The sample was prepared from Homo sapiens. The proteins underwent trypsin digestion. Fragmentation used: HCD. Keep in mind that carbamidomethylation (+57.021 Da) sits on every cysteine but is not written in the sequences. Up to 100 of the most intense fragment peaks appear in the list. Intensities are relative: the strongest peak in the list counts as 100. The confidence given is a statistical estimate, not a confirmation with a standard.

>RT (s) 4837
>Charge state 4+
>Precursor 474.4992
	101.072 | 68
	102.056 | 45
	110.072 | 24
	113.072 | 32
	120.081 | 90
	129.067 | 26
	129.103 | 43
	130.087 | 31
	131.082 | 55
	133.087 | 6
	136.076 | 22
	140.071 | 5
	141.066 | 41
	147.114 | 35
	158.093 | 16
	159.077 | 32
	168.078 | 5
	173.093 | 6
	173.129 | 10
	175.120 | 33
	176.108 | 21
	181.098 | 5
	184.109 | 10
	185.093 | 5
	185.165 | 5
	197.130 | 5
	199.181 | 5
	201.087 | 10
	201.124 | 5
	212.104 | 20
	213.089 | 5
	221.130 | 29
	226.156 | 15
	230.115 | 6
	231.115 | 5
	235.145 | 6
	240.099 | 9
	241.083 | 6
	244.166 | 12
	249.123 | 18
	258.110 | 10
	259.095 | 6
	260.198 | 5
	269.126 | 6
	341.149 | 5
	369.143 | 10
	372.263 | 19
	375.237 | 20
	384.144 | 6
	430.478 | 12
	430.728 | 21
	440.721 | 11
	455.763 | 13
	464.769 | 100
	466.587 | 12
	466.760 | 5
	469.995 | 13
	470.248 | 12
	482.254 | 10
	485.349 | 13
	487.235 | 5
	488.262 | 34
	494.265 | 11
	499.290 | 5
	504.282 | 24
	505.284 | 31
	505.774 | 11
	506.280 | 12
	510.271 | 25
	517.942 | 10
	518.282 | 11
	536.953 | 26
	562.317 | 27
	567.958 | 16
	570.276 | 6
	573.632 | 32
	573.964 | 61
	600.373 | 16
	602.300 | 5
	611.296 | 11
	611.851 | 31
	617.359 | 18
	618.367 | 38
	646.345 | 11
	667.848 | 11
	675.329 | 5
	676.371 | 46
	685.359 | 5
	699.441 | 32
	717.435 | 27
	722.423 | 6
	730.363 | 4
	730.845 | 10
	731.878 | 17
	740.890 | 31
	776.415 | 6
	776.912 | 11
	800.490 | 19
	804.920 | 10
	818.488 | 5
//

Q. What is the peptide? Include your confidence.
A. GTQGAEEVLRAHEEQLK
How sure: 0.99

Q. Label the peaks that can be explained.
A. 147.114 (y1), 260.198 (y2), 646.345 (y5), 505.774 (y8 2+), 562.317 (y9 2+), 611.851 (y10 2+), 676.371 (y11 2+), 740.890 (y12 2+), 494.265 (y12 3+), 776.415 (y13 2+), 517.942 (y13 3+), 804.920 (y14 2+), 536.953 (y14 3+), 159.077 (b2), 129.103 (y1-H2O), 130.087 (y1-NH3), 499.290 (y4-H2O), 141.066 (b2-H2O), 269.126 (b3-H2O), 131.082 (a2), 469.995 (parent-H2O 4+), 240.099 (internal-GAE-H2O), 258.110 (internal-GAE), 101.072 (immonium Q), 102.056 (immonium E), 110.072 (immonium H), 470.248 (parent-H2O 4+ isotope), 518.282 (y13 3+ isotope)

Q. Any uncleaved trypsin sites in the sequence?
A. The missed-cleavage count is 1, with no cut after R10.